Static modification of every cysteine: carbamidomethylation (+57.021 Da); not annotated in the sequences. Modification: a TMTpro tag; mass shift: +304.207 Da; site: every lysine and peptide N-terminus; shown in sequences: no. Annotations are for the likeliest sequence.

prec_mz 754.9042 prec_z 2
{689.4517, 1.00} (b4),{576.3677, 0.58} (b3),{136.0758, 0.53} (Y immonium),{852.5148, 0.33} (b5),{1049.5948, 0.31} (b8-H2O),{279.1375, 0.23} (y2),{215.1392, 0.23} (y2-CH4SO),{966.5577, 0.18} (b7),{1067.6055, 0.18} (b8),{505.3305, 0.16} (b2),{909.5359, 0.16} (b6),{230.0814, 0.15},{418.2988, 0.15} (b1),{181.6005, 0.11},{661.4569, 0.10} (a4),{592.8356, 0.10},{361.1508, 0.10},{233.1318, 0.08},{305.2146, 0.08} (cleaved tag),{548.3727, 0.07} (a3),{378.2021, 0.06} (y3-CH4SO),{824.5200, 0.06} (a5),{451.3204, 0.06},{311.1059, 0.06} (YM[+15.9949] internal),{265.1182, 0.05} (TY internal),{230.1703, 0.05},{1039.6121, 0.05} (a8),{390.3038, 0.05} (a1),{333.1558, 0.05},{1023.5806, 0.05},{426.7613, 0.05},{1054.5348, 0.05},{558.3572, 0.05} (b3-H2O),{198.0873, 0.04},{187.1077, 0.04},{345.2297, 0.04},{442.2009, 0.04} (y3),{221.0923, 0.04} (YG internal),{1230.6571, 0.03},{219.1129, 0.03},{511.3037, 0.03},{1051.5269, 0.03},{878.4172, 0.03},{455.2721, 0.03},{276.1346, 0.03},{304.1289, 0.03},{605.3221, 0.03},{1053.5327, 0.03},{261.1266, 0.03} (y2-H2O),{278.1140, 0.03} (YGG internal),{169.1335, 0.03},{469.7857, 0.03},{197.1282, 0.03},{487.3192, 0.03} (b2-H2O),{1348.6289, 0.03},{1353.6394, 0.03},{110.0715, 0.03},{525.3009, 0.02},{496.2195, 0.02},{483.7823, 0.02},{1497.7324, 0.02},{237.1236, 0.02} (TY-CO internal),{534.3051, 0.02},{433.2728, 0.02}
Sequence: LSAIYGGTYM[+15.9949]L
Confidence in the match: confident
Mods: oxidation on M10; Elemental formula: C63[13C]7H110N12[15N]2O20S; Monoisotopic mass: 1507.7917 Da; Share of listed intensity explained: 75%; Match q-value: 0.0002; Measured neutral mass: 1507.794 Da

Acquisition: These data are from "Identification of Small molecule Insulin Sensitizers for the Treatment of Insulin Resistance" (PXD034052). Species: Mus musculus. The study develops a luminescence-based high-throughput assay for GLUT4 translocation and identifies a small-molecule insulin sensitizer that acts through Unc119 proteins, independently of PPAR. Proteomics samples were TMTpro 16-plex labelled, pooled and fractionated, so each run holds a mix of conditions. Sample details: multiplex: pooled TMTpro-16plex channels of mixed experimental conditions. Digested with trypsin. Note that the data were acquired on Orbitrap Eclipse with HCD fragmentation.